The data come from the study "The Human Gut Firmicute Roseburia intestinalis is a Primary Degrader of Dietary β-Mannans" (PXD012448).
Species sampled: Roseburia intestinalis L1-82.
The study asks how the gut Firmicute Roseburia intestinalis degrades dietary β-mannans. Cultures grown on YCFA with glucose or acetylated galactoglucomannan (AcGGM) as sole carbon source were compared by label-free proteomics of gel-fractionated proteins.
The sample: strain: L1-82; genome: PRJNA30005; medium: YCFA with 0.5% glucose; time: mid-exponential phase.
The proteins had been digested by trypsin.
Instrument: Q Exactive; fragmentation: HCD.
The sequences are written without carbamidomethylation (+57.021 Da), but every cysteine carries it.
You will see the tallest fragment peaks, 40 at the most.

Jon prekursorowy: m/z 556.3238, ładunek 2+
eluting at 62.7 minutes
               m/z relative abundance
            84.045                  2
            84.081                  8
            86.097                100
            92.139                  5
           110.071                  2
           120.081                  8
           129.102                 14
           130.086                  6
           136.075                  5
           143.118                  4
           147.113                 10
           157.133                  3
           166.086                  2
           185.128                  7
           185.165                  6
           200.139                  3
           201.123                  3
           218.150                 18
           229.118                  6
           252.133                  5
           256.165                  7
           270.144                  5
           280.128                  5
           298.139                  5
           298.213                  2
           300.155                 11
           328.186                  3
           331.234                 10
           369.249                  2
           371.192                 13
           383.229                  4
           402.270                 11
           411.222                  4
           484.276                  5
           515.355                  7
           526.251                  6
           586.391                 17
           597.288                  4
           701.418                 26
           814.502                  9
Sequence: [Gln->pyro-Glu]-QSVLDALALAK
Confidence in the match: almost certain, 99%
Modifications: cyclisation to pyroglutamate on the N-terminus
Monoisotopic mass: 1110.6285 Da
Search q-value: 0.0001
Protein's organism: Roseburia intestinalis
Residues whose order the peaks leave open: Q1-V3
Assignments:
147.113 → y1+
218.150 → y2+
331.234 → y3+
402.270 → y4+
515.355 → y5+
586.391 → y6+
701.418 → y7+
814.502 → y8+
298.139 → b3+
411.222 → b4+
526.251 → b5+
597.288 → b6+
129.102 → y1-H2O+
130.086 → y1-NH3+
200.139 → y2-H2O+
201.123 → y2-NH3+
280.128 → b3-H2O+
84.045 → a1+
270.144 → a3+
383.229 → a4+
157.133 → int AL-CO
185.128 → int AL
229.118 → int LD
256.165 → int ALA
298.213 → int LAL
300.155 → int LDA
328.186 → int VLD
369.249 → int ALAL
371.192 → int DALA
84.081 → immonium K-NH3
86.097 → immonium L/I